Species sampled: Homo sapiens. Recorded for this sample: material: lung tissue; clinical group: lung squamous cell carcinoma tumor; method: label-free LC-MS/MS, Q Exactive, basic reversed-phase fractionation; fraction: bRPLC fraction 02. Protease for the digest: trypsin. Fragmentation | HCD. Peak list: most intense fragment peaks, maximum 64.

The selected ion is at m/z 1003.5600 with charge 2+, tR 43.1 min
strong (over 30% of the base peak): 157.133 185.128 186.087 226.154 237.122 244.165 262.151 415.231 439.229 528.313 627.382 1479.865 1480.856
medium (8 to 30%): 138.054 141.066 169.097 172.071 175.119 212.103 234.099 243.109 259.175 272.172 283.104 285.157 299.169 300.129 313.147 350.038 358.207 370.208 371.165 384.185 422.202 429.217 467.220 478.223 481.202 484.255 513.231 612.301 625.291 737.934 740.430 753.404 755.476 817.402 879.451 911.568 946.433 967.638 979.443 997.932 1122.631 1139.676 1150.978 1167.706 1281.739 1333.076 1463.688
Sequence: (+43.01)-ALGQNPTNAEVLKVLGNPK
Probability correct: 0.99
Mods: carbamylation on the N-terminus
Chemical formula: C87H148N26O28
Bonds covered: 11 of 18
Fragment matches:
- y2-H2O, 226.154
- y2, 244.165
- b3, 285.157
- internal-LGQ, 299.169
- internal-GQN, 300.129
- y3, 358.207
- internal-PTNA, 384.185
- y4, 415.231
- internal-PTNAE, 513.231
- y5, 528.313
- internal-PTNAEV, 612.301
- y6, 627.382
- y14++, 740.430
- y7, 755.476
- y9, 967.638
- y11, 1167.706
- y12, 1281.739
- y14, 1479.865
- y14 M+1, 1480.856